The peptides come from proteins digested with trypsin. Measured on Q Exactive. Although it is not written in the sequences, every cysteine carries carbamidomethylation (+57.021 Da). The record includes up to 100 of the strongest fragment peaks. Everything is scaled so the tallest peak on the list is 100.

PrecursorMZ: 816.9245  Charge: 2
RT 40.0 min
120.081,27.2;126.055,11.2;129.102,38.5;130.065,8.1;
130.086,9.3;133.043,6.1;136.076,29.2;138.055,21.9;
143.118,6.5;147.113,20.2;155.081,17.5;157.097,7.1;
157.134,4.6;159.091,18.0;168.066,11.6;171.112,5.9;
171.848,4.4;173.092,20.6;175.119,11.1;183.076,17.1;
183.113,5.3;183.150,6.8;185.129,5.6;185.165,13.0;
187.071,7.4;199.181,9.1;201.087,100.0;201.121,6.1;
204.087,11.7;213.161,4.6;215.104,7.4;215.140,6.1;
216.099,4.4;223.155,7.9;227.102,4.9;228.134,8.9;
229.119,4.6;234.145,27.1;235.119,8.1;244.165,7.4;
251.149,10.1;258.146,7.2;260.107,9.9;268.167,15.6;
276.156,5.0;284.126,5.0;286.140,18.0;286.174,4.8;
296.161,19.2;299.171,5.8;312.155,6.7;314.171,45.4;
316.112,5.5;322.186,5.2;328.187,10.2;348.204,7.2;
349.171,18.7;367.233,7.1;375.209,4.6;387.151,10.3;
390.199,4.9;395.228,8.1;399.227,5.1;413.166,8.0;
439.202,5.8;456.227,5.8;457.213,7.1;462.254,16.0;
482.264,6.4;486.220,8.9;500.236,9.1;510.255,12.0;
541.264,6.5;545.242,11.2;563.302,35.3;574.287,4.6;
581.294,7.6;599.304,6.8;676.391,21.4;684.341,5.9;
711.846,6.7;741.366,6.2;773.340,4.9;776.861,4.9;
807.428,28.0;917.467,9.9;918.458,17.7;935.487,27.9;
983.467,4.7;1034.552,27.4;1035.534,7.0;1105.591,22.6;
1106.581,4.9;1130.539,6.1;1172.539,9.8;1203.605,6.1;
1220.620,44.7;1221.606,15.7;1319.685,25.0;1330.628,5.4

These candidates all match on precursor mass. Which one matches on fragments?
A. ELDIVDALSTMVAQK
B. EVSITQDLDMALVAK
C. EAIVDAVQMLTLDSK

C, i.e. EAIVDAVQMLTLDSK. Matched b and y ion counts: 1 for A, 2 for B and 15 for C.

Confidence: 90%
Annotated peaks: [(129.102, "y1-H2O"), (130.086, "y1-NH3"), (143.118, "AV-CO internal"), (147.113, "y1"), (157.134, "AI-CO internal"), (171.112, "AV internal"), (173.092, "a2"), (183.076, "b2-H2O"), (185.129, "AI internal"), (185.165, "IV-CO internal"), (187.071, "DA internal"), (201.087, "b2"), (213.161, "IV internal"), (215.104, "VD internal"), (215.140, "LT internal"), (228.134, "VQ internal"), (229.119, "LD internal"), (234.145, "y2"), (260.107, "QM internal"), (286.140, "VDA internal"), (286.174, "a3"), (296.161, "b3-H2O"), (299.171, "AVQ internal"), (314.171, "b3"), (328.187, "IVD internal"), (349.171, "y3"), (395.228, "b4-H2O"), (399.227, "AIVD internal"), (462.254, "y4"), (510.255, "b5-H2O"), (563.302, "y5"), (581.294, "b6-H2O"), (599.304, "b6"), (676.391, "y6"), (807.428, "y7"), (918.458, "y8-NH3"), (935.487, "y8"), (1034.552, "y9"), (1105.591, "y10"), (1220.620, "y11"), (1319.685, "y12")]